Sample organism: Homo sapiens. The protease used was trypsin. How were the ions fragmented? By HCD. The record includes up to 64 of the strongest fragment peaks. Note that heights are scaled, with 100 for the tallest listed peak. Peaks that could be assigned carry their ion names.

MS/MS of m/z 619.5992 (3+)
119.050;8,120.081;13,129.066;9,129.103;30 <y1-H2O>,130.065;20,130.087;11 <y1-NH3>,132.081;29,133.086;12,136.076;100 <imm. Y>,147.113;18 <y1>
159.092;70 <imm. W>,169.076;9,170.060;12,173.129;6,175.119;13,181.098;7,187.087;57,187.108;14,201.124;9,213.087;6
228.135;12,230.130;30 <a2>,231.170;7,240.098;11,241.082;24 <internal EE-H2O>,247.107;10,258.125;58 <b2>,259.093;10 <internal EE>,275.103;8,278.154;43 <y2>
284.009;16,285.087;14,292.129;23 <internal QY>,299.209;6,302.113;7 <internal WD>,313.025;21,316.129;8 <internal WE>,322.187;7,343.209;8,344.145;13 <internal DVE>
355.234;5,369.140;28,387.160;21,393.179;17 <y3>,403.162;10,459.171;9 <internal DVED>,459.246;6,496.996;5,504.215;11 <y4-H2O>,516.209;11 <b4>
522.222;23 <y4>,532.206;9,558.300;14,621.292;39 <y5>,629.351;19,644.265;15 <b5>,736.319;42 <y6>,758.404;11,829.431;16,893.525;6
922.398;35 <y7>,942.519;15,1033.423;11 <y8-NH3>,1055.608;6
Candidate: AWEEQYQWDVEDMK (prob. 99%)
Modified residues: none
Precursor mass error: +1.9 ppm
Cleavages seen: 10 of 13
Taxon: Homo sapiens
Order not fixed by the main ion series: A1-W2, Y6-Q7